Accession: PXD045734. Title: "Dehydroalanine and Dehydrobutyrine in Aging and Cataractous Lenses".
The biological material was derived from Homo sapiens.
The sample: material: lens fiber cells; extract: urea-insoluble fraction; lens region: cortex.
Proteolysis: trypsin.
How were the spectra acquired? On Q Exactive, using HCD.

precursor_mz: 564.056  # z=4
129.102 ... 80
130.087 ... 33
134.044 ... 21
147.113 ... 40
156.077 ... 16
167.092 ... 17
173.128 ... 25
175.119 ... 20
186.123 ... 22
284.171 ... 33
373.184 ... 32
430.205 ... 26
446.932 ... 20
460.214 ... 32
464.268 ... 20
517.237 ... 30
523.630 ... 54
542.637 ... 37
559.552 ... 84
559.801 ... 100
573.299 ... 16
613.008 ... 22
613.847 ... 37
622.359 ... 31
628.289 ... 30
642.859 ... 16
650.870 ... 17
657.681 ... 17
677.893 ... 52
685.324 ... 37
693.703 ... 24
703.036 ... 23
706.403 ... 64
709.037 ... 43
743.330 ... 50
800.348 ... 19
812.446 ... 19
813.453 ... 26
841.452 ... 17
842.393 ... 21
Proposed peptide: RTDSLSSLRPIK[+57.0215]VDSQEHK (leaning, 80%)
Explained peaks:
129.102 ... 80 [y(1)-H2O+]
130.087 ... 33 [y(1)-NH3+]
134.044 ... 21 [unassigned]
147.113 ... 40 [y(1)+]
156.077 ... 16 [unassigned]
167.092 ... 17 [unassigned]
173.128 ... 25 [unassigned]
175.119 ... 20 [unassigned]
186.123 ... 22 [unassigned]
284.171 ... 33 [y(2)+]
373.184 ... 32 [b(3)+]
430.205 ... 26 [unassigned]
446.932 ... 20 [unassigned]
460.214 ... 32 [b(4)+]
464.268 ... 20 [unassigned]
517.237 ... 30 [unassigned]
523.630 ... 54 [unassigned]
542.637 ... 37 [b(14)+++]
559.552 ... 84 [precursor-H2O++++]
559.801 ... 100 [precursor-NH3++++]
573.299 ... 16 [b(5)+]
613.008 ... 22 [unassigned]
613.847 ... 37 [b(11)++]
622.359 ... 31 [unassigned]
628.289 ... 30 [unassigned]
642.859 ... 16 [unassigned]
650.870 ... 17 [unassigned]
657.681 ... 17 [unassigned]
677.893 ... 52 [unassigned]
685.324 ... 37 [unassigned]
693.703 ... 24 [unassigned]
703.036 ... 23 [b(18)+++]
706.403 ... 64 [b(12)++]
709.037 ... 43 [unassigned]
743.330 ... 50 [y(6)+]
800.348 ... 19 [unassigned]
812.446 ... 19 [unassigned]
813.453 ... 26 [b(14)++]
841.452 ... 17 [unassigned]
842.393 ... 21 [y(7)+]